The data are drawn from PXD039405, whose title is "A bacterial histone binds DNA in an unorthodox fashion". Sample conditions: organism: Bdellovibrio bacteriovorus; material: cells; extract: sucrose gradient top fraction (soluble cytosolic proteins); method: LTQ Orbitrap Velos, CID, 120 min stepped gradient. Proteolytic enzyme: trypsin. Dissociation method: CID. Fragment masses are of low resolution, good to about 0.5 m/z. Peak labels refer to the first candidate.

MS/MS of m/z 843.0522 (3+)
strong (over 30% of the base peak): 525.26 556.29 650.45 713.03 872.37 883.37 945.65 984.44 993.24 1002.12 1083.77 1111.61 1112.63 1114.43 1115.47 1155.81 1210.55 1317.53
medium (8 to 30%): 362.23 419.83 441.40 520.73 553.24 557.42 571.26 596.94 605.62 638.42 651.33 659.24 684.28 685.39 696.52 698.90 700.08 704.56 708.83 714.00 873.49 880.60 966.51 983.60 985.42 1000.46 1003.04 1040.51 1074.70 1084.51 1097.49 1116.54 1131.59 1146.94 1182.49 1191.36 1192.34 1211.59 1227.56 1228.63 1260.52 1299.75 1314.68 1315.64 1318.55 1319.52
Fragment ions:
- y10-NH3, 1114.43
- b19++, 1002.12
- y5, 525.26
- b20++, 1083.77
- y10-NH3 M+1, 1115.47
- b18++, 945.65
- b12, 1210.55
- b11, 1111.61
- y9, 984.44
- b22++, 1155.81
- b11 M+1, 1112.63
- b11++, 556.29
- y12, 1317.53
- y8, 883.37
- b12 M+1, 1211.59
- b20-H2O++, 1074.70
- y12 M+1, 1318.55
- y6, 638.42
- y13++, 708.83
- y4, 362.23
- y10, 1131.59
- b12++, 605.62
- y12++, 659.24
- b10, 1040.51
- y11, 1260.52
- b5, 553.24
- b12-H2O++, 596.94
- b14++, 698.90
- b10++, 520.73
- y9 M+1, 985.42
- b8++, 419.83
Sequence: HTSINGEVSDAVGEM(ox)TNMIYGSAK
Match confidence: 0.85
Lower-ranked matches: HTSINGEVSDAVGEMTNM(ox)IYGSAK - 0.15
Positional isomers that this scan does not fully resolve.
Source protein: Putative chemotaxis protein CheX (cheX, Q6MM24) | Residues: 90-113 | Taxon: Bdellovibrio bacteriovorus | Observed mass: 2526.135 Da | Residues the ladder does not order: H1-N5, G6-V8, S9-D10, N17-M18, G21-S22, A23-K24